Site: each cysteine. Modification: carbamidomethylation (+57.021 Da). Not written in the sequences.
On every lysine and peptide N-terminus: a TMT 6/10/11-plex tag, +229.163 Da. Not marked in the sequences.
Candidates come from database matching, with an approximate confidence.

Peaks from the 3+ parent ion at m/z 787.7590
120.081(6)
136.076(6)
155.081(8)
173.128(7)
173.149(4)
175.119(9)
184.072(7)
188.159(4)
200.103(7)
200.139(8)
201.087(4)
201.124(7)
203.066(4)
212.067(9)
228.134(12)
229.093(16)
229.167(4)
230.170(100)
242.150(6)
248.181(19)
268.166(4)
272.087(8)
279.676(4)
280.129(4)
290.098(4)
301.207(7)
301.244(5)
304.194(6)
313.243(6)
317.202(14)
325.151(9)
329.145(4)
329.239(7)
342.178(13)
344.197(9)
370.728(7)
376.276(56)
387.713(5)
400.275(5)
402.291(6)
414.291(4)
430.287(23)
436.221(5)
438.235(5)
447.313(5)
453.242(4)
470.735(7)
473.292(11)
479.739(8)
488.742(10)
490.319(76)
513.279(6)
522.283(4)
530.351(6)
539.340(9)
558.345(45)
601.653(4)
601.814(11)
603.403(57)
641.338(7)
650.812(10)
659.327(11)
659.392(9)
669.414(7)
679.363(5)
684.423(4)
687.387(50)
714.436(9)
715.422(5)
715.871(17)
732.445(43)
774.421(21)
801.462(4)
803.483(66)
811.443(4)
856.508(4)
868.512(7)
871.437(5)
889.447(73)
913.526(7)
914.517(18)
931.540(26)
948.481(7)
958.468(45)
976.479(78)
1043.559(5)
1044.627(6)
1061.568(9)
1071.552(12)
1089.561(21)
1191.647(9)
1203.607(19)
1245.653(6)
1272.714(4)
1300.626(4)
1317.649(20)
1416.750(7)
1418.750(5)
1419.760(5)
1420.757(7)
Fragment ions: 173.13 SI-CO internal, 200.10 QA internal, 200.14 IN-CO internal, 201.09 AE internal, 201.12 SI internal, 203.07 SD internal, 228.13 IN internal, 229.09 NN internal, 230.17 intact tag, 242.15 LQ internal, 272.09 SDS-H2O internal, 290.10 SDS internal, 317.20 b1, 329.15 QAE internal, 342.18 INN internal, 376.28 y1, 402.29 a2, 430.29 b2, 473.29 y2-NH3, 490.32 y2, 530.35 a3, 558.35 b3, 603.40 y3, 659.39 a4, 687.39 b4, 714.44 y4-H2O, 715.42 y4-NH3, 732.45 y4, 774.42 b5, 803.48 y5, 871.44 b6-H2O, 889.45 b6, 913.53 y6-H2O, 914.52 y6-NH3, 931.54 y6, 948.48 a7, 958.47 b7-H2O, 976.48 b7, 1044.63 y7, 1061.57 a8, 1071.55 b8-H2O, 1089.56 b8, 1203.61 b9, 1272.71 y9, 1300.63 b10-NH3, 1317.65 b10
Assignment: SLQESDSINNLQAELNK (confident)
PTMs: only the fixed ones; Calculated monoisotopic mass: 2360.2589 Da; Cleavages seen: 16 of 16; Protein: CDK5 regulatory subunit-associated protein 2 (CDK5RAP2, Q96SN8); Protein positions: 570-586

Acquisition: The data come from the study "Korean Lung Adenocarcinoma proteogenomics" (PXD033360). The sample was obtained from Homo sapiens. Recorded for this sample: material: lung tissue; clinical group: never-smoker lung adenocarcinoma without EGFR or ALK alteration; extract: tryptic peptides, high-pH reversed-phase fraction, global proteome; fraction: 6. Proteins were digested with trypsin. Spectra were acquired by HCD fragmentation; the instrument was Q Exactive.